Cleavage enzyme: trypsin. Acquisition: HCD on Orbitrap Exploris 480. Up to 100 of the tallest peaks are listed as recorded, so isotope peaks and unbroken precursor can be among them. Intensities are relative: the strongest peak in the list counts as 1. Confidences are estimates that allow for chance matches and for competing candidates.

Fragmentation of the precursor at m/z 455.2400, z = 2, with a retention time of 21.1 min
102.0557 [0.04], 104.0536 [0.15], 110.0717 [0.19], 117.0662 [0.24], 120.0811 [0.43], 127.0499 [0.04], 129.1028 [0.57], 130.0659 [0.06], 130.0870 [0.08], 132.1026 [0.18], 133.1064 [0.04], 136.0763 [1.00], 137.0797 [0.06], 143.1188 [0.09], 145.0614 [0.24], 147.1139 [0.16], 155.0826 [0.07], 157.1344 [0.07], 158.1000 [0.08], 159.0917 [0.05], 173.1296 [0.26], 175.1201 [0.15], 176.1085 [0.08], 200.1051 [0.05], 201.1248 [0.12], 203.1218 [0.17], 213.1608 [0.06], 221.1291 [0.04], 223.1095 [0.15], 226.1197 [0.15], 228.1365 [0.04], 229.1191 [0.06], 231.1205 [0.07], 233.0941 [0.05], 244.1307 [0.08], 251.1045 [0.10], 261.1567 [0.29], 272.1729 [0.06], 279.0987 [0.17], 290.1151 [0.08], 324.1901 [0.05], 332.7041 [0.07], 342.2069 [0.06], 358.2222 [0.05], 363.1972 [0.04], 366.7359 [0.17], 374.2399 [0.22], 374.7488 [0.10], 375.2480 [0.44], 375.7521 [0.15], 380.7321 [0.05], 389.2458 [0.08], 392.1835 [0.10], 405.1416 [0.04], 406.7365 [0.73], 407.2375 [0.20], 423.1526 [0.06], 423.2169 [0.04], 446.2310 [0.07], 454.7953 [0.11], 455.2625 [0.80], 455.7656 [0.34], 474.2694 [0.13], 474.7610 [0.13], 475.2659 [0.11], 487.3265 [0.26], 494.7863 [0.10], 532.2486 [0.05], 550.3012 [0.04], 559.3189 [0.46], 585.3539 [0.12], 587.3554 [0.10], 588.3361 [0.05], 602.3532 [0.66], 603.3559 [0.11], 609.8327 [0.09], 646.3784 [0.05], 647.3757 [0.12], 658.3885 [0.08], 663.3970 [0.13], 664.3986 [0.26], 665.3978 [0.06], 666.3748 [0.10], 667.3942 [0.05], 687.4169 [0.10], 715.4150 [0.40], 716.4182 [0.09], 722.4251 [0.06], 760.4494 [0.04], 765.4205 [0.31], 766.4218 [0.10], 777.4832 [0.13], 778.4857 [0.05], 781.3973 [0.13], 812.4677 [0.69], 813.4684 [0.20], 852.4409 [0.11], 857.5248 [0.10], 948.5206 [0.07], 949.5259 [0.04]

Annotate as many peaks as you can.
| m/z | ion |
|---|---|
| 117.0662 | a2 |
| 127.0499 | b2-H2O |
| 129.1028 | y1-H2O |
| 130.0870 | y1-NH3 |
| 136.0763 | Imm-Y |
| 137.0797 | Imm-Y iso1 |
| 145.0614 | b2 |
| 147.1139 | y1 |
| 244.1307 | y2-NH3 |
| 261.1567 | y2 |
| 290.1151 | b3-H2O |
| 374.2399 | y3 |
| 392.1835 | internal YDI |
| 405.1416 | b4-H2O |
| 423.1526 | b4 |
| 446.2310 | p-H2O++ |
| 487.3265 | y4 |
| 602.3532 | y5 |
| 603.3559 | y5 iso1 |
| 765.4205 | y6 |
| 766.4218 | y6 iso1 |
| 852.4409 | y7 |

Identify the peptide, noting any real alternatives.
GSYDILNK - high, 99%

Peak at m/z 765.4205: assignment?
m/z 765.4205 = y6; the last 6 residues (YDILNK), charge 1+.